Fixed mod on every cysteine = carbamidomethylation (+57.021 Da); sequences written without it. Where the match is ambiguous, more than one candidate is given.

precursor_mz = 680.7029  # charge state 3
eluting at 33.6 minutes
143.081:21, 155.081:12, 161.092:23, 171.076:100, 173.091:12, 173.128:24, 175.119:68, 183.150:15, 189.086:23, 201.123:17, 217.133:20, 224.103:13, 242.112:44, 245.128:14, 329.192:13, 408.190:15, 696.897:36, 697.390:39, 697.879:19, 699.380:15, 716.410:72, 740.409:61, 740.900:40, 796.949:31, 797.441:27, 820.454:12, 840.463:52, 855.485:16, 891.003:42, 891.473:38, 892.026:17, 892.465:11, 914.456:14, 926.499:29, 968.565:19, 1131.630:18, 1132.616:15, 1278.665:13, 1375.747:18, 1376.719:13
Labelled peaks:
- 175.119: y1 +R
- 716.410: y6
- 696.897: y11^2
- 740.409: y12^2 +S
- 796.949: y13^2 +L
- 840.463: y14^2 +S
- 891.003: y15^2 +T
- 926.499: y16^2 +A
- 189.086: b2 +ST
- 699.380: y6-NH3
- 855.485: y7-NH3
- 968.565: y8-NH3
- 1131.630: y9-NH3
- 1375.747: y11-NH3
- 171.076: b2-H2O
- 242.112: b3-H2O
- 161.092: a2
- 155.081: int TA-H2O
- 173.091: int TA
- 173.128: int SL-CO
- 201.123: int SL
- 217.133: int PF-CO
- 245.128: int PF
- 408.190: int PFY
Peptide matches:
1) STATSLSPFYLRPPSFLR (90%)
Modifications: none
Share of listed intensity explained: 71%
Backbone bonds with an ion: 8 of 17
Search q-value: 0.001
From protein: Alpha-crystallin B chain (Cryab, P23927)
Position in protein: 39-56
Order not shown by the fragments: S1-T2, P8-R12, P13-L17

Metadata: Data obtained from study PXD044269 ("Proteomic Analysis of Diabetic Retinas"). The biological source of the sample is Mus musculus. The sample: strain: C57BL/6J; material: retina; extract: global proteome (no glycan enrichment). enzyme=trypsin. Fragmentation by HCD; spectra measured on LTQ Orbitrap Velos.